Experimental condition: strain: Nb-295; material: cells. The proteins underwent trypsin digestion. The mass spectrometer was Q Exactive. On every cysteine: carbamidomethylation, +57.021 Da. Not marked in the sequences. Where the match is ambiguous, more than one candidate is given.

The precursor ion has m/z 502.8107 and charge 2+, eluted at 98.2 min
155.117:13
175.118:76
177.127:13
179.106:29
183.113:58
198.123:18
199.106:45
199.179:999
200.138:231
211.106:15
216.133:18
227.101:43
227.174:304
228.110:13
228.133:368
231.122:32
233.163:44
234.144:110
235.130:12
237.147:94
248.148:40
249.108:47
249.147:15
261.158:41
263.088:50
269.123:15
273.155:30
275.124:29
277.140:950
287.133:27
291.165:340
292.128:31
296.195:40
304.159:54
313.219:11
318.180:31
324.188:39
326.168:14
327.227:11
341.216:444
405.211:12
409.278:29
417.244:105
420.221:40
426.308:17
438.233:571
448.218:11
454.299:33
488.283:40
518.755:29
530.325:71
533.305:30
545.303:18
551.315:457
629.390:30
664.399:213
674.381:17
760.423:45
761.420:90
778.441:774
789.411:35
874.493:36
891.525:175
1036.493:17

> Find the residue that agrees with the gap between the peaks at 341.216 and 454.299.
The step is 113.083; leucine or isoleucine (L/I) has residue mass 113.084 and matches it.

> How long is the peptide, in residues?
Its length is 9 residues.

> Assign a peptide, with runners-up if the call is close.
1. LLNLIFGSK	99%

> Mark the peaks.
[(234.144, "y2"), (291.165, "y3"), (438.233, "y4"), (551.315, "y5"), (664.399, "y6"), (778.441, "y7"), (891.525, "y8"), (227.174, "b2"), (341.216, "b3"), (454.299, "b4"), (216.133, "y2-18"), (273.155, "y3-18"), (420.221, "y4-18"), (211.106, "y4-17^2"), (533.305, "y5-18"), (761.420, "y7-17"), (874.493, "y8-17"), (324.188, "b3-17"), (199.179, "a2"), (313.219, "a3"), (426.308, "a4"), (200.138, "int. LN-28"), (228.133, "int. LN"), (233.163, "int. IF-28"), (261.158, "int. IF"), (292.128, "int. FGS"), (318.180, "int. IFG"), (405.211, "int. IFGS"), (488.283, "int. NLIF")]

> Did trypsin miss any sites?
None present.